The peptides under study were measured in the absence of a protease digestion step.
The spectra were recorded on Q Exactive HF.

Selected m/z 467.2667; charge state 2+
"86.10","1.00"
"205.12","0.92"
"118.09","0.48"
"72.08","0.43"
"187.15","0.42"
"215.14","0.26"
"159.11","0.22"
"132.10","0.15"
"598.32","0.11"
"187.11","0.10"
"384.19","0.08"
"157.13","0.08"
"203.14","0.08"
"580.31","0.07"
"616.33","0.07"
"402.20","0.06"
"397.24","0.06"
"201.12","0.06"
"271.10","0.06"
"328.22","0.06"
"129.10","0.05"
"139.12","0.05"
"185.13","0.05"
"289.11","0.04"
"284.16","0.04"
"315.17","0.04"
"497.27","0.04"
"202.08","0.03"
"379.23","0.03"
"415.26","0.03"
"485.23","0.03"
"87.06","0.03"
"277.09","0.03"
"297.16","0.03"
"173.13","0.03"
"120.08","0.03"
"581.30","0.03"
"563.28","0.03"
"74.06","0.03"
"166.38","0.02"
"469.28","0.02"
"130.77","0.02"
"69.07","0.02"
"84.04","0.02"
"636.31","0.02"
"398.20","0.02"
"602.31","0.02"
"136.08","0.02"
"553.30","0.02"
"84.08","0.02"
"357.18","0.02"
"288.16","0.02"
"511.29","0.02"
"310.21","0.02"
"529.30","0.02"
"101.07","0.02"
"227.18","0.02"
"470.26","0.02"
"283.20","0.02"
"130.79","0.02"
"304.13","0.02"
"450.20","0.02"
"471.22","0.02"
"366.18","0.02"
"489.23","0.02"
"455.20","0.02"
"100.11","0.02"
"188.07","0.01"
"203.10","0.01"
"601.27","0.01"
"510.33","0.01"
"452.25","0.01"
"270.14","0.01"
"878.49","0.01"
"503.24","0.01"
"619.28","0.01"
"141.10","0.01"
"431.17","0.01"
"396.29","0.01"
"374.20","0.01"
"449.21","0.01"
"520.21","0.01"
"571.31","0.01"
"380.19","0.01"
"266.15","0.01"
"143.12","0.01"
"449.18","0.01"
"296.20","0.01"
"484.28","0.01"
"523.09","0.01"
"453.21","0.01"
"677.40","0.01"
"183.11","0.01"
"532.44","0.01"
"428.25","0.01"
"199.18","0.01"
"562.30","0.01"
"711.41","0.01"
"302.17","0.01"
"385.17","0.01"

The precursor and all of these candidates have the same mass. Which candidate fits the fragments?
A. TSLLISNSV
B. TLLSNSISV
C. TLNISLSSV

The answer is B.

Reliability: 0.99
Interpreted peaks: V immonium (72.08), a1 (74.06), L/I immonium (86.10), N immonium (87.06), y1 (118.09), int(LS-CO) (173.13), int(LS-H2O) (183.11), y2-H2O (187.11), a2 (187.15), int(LL-CO) (199.18), int(LS) (201.12), int(SN) (202.08), y2 (205.12), b2 (215.14), int(LL) (227.18), int(SIS-H2O) (270.14), int(SNS-H2O) (271.10), int(SIS) (288.16), int(SNS) (289.11), int(LSN-H2O) (297.16), b3-H2O (310.21), int(LSN) (315.17), b3 (328.22), b4-H2O (397.24), int(LSNS) (402.20), b4 (415.26), int(LLSN) (428.25), b5-H2O (511.29), b5 (529.30), b6-H2O (598.32), b6 (616.33), b7-H2O (711.41)